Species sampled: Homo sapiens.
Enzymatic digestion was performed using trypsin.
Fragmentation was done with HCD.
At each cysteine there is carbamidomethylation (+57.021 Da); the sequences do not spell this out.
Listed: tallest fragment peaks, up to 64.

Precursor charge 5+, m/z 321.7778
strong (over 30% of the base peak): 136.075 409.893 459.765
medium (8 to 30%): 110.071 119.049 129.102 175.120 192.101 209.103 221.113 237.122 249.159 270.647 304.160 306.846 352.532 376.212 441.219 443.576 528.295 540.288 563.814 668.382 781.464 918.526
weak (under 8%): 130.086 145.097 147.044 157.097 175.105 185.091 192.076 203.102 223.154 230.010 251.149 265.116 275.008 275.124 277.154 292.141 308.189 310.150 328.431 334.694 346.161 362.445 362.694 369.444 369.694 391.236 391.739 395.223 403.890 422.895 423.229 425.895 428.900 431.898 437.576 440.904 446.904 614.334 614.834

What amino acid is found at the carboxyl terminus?
Residue: arginine (R).

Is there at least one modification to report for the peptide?
No.

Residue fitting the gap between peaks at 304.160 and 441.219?
The residue mass of histidine (H) is 137.059, which matches the gap of 137.059.

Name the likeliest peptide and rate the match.
LYTTAHHLKVHER, 99%

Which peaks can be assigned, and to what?
y1 = 175.120, y2 = 304.160, y3 = 441.219, y3++ = 221.113, y4 = 540.288, y4++ = 270.647, y5 = 668.382, y5++ = 334.694, y6 = 781.464, y6++ = 391.236, y7 = 918.526, y7++ = 459.765, y7+++ = 306.846, y8++ = 528.295, y8+++ = 352.532, y9++ = 563.814, y9+++ = 376.212, y10++ = 614.334, y10+++ = 409.893, y11+++ = 443.576, b2 = 277.154, a2 = 249.159, int(TT-CO) = 175.105, int(TT-H2O) = 185.091, int(TT) = 203.102, int(AH) = 209.103, int(HL-CO) = 223.154, int(YT-CO) = 237.122, int(HL) = 251.149, int(YT) = 265.116, int(HH) = 275.124, int(TAH-H2O) = 292.141, int(TAH) = 310.150, int(AHH) = 346.161, immonium H = 110.071, immonium Y = 136.075, y10++ M+1 = 614.834

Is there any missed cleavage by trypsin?
The count is 1, after K9.

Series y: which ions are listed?
y1, y2, y3, y4, y5, y6, y7, y8, y9, y10 and y11.

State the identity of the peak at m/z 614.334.
m/z 614.334: y10++, the last 10 residues (TAHHLKVHER), charge 2+.

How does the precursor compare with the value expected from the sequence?
Taking 321.7789 as the calculated m/z, the error equals -3.5 ppm.